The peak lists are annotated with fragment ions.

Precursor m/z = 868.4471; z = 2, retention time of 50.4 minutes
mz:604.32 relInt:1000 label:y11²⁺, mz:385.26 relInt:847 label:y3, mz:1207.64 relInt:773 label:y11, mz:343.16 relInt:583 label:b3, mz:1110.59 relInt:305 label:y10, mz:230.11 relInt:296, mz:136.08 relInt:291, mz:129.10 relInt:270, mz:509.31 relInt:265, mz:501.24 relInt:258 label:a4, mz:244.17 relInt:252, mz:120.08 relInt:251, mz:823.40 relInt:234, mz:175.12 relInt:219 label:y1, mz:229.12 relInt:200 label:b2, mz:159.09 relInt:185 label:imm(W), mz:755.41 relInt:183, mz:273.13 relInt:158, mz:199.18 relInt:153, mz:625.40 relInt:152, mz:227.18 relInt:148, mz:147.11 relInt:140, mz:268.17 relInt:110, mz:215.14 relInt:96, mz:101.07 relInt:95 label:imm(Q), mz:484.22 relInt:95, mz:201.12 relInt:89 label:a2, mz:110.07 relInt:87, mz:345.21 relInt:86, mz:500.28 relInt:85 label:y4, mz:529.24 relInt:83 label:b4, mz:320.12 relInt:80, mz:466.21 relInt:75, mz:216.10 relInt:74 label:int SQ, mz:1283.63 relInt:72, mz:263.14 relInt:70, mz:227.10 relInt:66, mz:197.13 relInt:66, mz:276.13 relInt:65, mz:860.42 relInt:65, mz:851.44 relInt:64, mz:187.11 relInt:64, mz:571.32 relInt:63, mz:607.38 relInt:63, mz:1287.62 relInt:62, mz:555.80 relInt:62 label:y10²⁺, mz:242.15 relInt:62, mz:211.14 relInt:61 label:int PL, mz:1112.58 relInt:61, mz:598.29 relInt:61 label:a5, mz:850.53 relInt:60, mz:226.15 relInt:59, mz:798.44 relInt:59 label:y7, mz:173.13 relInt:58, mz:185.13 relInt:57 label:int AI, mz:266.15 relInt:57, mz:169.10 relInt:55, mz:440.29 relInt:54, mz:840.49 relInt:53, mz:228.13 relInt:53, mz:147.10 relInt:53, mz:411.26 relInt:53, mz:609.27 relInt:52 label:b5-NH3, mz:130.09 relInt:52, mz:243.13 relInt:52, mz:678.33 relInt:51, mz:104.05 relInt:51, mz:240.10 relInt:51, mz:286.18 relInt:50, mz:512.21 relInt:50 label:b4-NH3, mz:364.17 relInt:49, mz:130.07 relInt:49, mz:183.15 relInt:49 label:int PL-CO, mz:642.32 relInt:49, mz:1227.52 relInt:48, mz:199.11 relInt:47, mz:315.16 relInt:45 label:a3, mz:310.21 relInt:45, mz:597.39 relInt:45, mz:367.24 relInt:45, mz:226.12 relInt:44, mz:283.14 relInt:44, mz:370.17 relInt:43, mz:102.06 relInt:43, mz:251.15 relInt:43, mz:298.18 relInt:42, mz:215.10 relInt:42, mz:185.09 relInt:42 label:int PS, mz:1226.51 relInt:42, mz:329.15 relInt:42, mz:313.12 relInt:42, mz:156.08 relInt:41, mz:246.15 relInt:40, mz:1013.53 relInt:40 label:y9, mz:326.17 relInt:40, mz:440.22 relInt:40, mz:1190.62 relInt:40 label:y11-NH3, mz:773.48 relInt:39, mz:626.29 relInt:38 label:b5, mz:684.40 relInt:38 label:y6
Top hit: LDNWPPSQNAIDPLR (probable)
Formula: C77H118N22O24; Calculated mass: 1734.8689 Da; Error: +6.2 ppm; Intensity explained: 47%; Cleavages seen: 10 of 14; Precursor neutral mass: 1734.880 Da; Order not fixed by the main ion series: L1-D2, S7-Q8, A10-I11, P13-L14

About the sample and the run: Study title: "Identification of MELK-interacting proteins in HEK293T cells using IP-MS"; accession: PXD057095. This sample is of Homo sapiens origin. The digestion used trypsin. Instrument and fragmentation method: Q Exactive HF, HCD.